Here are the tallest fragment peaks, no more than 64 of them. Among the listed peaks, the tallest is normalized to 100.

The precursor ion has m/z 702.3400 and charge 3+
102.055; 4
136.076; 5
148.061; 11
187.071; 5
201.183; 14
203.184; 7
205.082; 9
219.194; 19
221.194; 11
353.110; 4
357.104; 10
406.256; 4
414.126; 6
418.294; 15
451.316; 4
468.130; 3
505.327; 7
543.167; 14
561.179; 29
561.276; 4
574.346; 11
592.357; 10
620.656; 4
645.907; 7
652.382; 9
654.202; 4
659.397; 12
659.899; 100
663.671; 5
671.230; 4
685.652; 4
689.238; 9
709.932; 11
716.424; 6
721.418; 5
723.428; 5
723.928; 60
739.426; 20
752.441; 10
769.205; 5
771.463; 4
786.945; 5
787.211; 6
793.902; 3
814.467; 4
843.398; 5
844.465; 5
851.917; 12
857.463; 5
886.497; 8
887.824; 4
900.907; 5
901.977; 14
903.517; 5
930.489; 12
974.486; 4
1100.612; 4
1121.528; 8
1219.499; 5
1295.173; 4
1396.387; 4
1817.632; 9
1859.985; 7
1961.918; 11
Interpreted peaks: 102.055 Imm-E, 148.061 y1, 187.071 y2-H2O, 205.082 y2, 418.294 b1, 505.327 b2, 561.179 y6-H3PO4, 561.276 y8-H3PO4^2+, 574.346 b3-H2O, 592.357 b3, 659.899 b6^2+, 689.238 y7-H3PO4, 721.418 b4-H2O, 723.928 b7^2+, 739.426 b4, 752.441 b8^2+, 769.205 y7-H2O, 786.945 b9-H3PO4^2+, 787.211 y7, 814.467 int. SFFK[iTRAQ8plex], 844.465 b10-H3PO4^2+, 886.497 b5, 901.977 b11-H3PO4^2+, 930.489 b12-H3PO4^2+, 1121.528 y8-H3PO4, 1219.499 y8, 1859.985 b12-H3PO4
Best match: [iTRAQ8plex]-LSSFFK[iTRAQ8plex]QGS[Phospho]DDGE
How sure: 99%
PTMs: an iTRAQ 8-plex tag on the N-terminus, an iTRAQ 8-plex tag on K6 and phosphorylation on S9
Formula: C75[13C]14H138N21[15N]2O33P
Monoisotopic mass: 2103.9975 Da
Error: +0.3 ppm
Neutral mass: 2103.998 Da

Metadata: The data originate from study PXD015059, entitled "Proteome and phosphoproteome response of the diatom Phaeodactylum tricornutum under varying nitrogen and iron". The sample was prepared from Phaeodactylum tricornutum. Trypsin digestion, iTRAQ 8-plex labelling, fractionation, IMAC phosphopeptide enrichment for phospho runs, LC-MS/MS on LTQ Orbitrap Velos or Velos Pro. Experimental condition: material: cells; fraction: fraction 1. Spectra from LTQ Orbitrap Velos.